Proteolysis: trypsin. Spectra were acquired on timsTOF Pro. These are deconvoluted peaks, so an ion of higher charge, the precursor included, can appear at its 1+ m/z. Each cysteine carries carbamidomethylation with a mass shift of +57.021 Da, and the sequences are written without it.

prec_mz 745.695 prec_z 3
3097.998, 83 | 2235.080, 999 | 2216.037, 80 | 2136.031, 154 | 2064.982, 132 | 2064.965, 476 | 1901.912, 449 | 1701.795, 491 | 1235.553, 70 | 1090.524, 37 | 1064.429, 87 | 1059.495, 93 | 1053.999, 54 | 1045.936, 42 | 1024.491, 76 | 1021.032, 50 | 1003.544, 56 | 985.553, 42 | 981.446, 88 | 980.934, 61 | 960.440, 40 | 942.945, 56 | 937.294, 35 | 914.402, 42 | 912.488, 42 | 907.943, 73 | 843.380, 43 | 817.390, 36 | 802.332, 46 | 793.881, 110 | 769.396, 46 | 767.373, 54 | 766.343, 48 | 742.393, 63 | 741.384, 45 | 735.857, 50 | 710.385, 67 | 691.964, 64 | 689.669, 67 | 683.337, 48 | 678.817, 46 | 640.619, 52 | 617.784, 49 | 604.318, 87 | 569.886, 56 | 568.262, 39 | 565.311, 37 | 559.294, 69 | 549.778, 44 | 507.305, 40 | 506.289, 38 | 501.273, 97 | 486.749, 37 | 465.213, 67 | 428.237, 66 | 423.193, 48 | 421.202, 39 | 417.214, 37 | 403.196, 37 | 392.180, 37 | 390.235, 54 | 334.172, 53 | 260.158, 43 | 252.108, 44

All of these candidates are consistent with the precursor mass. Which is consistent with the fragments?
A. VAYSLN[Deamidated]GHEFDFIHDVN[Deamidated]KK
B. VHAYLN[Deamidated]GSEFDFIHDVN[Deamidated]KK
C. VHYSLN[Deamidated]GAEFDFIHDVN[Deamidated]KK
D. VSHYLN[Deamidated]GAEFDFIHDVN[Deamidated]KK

Option A. Matched b and y ions: 14 for A, 7 for B, 7 for C and 7 for D.

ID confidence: firm
Marked peaks:
y3	390.24
y5	604.32
y6	741.38
y8++	501.27
y13++	793.88
y14	1701.80
y15++	907.94
y16	1901.91
y17	2064.97
y18	2136.03
b3	334.17
b4	421.20
b11++	617.78
b17++	980.93
y9-H2O++	549.78
y16-NH3++	942.95
y17-NH3++	1024.49
y18-H2O++	1059.50
b4-H2O	403.20
p	2235.08